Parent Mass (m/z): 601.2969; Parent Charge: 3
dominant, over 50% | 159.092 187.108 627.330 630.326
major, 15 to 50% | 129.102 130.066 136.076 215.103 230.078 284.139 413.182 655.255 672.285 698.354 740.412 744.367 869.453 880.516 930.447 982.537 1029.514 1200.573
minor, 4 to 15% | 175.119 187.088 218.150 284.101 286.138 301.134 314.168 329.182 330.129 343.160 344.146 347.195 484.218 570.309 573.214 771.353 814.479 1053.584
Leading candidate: DVAYDGQALELGTFFR [0.99]
Elemental formula: C82H120N20O26; Calculated monoisotopic mass: 1800.8683 Da; Backbone bonds with an ion: 9 of 15; Protein's organism: Verticillium dahliae; Cleavage: one end was not made by the enzyme; Residues the ladder does not order: D1-V2, Y4-Q7, T13-F15
Fragment ions: y1 175.119, y4 570.309, y5 627.330, y5²⁺ 314.168, y6 740.412, y7 869.453, y8 982.537, y9 1053.584, b2 215.103, b3 286.138, a2 187.108, imm Y 136.076

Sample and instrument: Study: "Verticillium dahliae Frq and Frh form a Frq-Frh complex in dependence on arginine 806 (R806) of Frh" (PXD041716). The sample was taken from Verticillium dahliae JR2. The study tests whether the clock proteins Frq and Frh of the plant pathogenic fungus Verticillium dahliae form a complex, and whether this depends on arginine 806 of Frh. GFP pull-downs from strains expressing Frh-GFP or Frh(R806H)-GFP were compared with a wild-type control carrying free GFP, in three biological replicates. Sample details: strain: JR2; material: mycelium; medium: simulated xylem medium; time: 2 days; extract: GFP pull-down eluate. Digestion enzyme: trypsin. Mass spectrometer used: Q Exactive HF. Peaks come from MaxQuant's processed lists, in which most multiply charged fragments are given as 1+.